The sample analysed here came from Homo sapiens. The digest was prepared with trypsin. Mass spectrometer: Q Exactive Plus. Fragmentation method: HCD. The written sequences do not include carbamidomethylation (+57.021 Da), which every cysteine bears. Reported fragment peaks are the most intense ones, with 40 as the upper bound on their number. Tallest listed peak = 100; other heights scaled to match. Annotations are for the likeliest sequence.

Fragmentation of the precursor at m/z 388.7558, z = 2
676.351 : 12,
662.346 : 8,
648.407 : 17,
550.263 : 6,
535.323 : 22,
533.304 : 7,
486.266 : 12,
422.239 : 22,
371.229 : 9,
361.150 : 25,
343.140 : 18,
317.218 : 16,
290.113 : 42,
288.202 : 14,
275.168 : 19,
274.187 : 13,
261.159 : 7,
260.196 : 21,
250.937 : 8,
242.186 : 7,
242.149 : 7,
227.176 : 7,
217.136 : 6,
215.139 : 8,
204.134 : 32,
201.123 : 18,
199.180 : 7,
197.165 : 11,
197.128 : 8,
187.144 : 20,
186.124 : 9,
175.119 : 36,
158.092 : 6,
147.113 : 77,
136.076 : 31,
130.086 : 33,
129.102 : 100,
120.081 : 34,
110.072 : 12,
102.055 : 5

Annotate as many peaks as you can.
147.113: y1, 422.239: y4, 535.323: y5, 648.407: y6, 242.186: b2, 129.102: y1-H2O, 130.086: y1-NH3, 242.149: internal IGA, 120.081: imm. F

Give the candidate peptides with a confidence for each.
KIIGAFK
Chance of being right: 0.95